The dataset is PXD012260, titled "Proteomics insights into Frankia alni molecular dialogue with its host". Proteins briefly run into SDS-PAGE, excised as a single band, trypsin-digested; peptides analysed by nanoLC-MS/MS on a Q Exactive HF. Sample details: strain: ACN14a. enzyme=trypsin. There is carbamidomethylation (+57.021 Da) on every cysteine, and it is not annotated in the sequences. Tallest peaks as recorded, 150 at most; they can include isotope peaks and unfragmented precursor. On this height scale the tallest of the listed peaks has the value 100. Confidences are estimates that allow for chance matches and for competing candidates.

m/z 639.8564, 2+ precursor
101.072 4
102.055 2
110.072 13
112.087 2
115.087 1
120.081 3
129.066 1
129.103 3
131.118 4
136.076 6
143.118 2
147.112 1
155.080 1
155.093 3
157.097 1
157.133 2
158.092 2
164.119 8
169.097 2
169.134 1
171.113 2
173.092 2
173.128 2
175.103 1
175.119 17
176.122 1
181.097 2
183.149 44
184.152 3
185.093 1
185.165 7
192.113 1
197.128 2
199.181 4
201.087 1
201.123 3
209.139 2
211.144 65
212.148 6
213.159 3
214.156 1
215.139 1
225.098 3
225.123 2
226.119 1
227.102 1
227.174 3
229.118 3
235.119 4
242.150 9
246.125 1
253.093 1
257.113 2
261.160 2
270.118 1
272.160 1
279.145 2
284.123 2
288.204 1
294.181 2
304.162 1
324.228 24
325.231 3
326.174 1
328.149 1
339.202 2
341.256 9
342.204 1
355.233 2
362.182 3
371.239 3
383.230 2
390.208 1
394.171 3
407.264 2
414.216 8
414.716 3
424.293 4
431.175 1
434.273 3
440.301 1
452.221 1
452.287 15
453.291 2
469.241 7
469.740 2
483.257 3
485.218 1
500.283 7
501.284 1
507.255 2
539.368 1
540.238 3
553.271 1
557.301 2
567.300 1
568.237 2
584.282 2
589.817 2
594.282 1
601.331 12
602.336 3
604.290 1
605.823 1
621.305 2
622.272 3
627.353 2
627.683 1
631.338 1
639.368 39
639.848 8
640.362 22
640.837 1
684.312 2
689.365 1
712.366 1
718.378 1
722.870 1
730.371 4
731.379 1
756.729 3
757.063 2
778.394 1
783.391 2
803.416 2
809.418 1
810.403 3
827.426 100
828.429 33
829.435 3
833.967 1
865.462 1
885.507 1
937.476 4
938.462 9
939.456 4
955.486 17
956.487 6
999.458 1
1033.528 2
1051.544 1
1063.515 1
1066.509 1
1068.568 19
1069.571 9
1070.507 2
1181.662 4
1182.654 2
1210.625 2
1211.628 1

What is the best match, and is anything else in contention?
PLLQPETPVER [99%]

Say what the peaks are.
101.072  imm(Q)
102.055  imm(E)
112.087  imm(R-17)
158.092  y1-17
169.134  int(PV-28)
175.119  y1
176.122  y1 isotope
183.149  a2
184.152  a2 isotope
197.128  int(PV)
199.181  int(LL-28)
201.123  int(VE-28)
211.144  b2
212.148  b2 isotope
214.156  int(LQ-28)
226.119  int(QP)
227.102  int(PE)
227.174  int(LL)
229.118  int(VE)
242.150  int(LQ)
304.162  y2
324.228  b3
325.231  b3 isotope
326.174  int(PVE)
328.149  int(PET)
339.202  int(LQP)
355.233  int(LLQ)
414.216  y7^2
414.716  y7^2 isotope
424.293  a4
434.273  b4-18
452.287  b4
453.291  b4 isotope
469.241  y8-18^2
469.740  y8-18^2 isotope
483.257  y4-17
500.283  y4
501.284  y4 isotope
601.331  y5
602.336  y5 isotope
631.338  parent-17^2
712.366  y6-18
730.371  y6
731.379  y6 isotope
809.418  y7-18
810.403  y7-17
827.426  y7
828.429  y7 isotope
829.435  y7 2nd isotope
937.476  y8-18
938.462  y8-17
955.486  y8
956.487  y8 isotope
1051.544  y9-17
1068.568  y9
1069.571  y9 isotope
1181.662  y10